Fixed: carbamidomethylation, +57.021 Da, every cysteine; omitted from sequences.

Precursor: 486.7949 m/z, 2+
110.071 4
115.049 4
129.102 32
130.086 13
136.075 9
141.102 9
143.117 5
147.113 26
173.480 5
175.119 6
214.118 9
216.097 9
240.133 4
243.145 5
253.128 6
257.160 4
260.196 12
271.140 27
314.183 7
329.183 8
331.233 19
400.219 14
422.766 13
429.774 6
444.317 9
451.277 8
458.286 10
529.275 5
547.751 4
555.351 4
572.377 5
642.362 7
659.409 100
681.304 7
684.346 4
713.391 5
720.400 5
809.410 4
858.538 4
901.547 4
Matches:
  AK(gg)SQIALK	99%
Calculated mass: 971.5764 Da
Precursor mass error: -1.2 ppm
Matched intensity: 65%
Bond coverage: 7 of 7
From protein: Malate dehydrogenase, cytoplasmic (Mdh1, P14152)
Order not shown by the fragments: none
Fragment matches: y1-H2O at 129.102, y1-NH3 at 130.086, y1 at 147.113, internal-SQ at 216.097, y2 at 260.196, b2 at 314.183, internal-SQI at 329.183, y3 at 331.233, internal-SQIA at 400.219, y4 at 444.317, y7^2 at 451.277, b4 at 529.275, y5-NH3 at 555.351, y5 at 572.377, b5 at 642.362, y6 at 659.409, b6 at 713.391, y7 at 901.547

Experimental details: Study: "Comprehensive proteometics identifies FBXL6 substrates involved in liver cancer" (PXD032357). The sample was obtained from Mus musculus. The sample: material: liver tissue; health: hepatocellular carcinoma. Proteins were subjected to digestion with trypsin. The peptide ions were fragmented by HCD; the mass spectrometer was Orbitrap Fusion.